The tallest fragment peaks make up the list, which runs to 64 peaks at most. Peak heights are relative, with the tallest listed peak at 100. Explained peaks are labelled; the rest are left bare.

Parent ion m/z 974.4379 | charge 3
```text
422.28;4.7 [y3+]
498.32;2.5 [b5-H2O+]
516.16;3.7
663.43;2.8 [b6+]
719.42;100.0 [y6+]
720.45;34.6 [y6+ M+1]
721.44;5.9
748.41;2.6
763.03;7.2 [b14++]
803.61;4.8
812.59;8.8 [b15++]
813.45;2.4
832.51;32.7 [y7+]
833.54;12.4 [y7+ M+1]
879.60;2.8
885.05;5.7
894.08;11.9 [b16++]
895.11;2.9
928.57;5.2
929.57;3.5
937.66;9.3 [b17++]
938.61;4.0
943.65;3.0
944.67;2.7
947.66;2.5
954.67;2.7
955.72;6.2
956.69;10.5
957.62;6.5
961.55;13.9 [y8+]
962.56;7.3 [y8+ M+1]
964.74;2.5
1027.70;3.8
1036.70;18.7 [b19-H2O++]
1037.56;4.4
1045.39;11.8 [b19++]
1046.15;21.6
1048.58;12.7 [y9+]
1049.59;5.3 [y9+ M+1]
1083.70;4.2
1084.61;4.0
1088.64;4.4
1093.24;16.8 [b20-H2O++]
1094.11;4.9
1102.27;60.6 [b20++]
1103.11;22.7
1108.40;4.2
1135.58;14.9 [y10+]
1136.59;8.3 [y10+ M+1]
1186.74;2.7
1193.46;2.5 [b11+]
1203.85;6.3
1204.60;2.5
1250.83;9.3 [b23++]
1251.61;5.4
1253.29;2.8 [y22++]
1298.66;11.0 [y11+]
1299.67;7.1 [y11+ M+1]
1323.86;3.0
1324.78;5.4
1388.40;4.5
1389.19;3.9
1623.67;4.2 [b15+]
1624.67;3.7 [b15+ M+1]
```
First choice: ESAEVFDTKGEESDVYSSEIPAEFQK
How sure: 0.99
PTMs: none | Theoretical neutral mass: 2920.3138 Da | Error: -7.5 ppm | Residues whose order the peaks leave open: E1-E4, V5-F6, D7-E11, E12-D14, P21-E23, F24-K26

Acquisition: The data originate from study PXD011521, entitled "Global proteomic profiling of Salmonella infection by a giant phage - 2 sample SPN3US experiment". Cleaved with trypsin. Tandem mass spectra were obtained on LTQ Orbitrap Velos. Fragment m/z values are accurate only to about 0.5.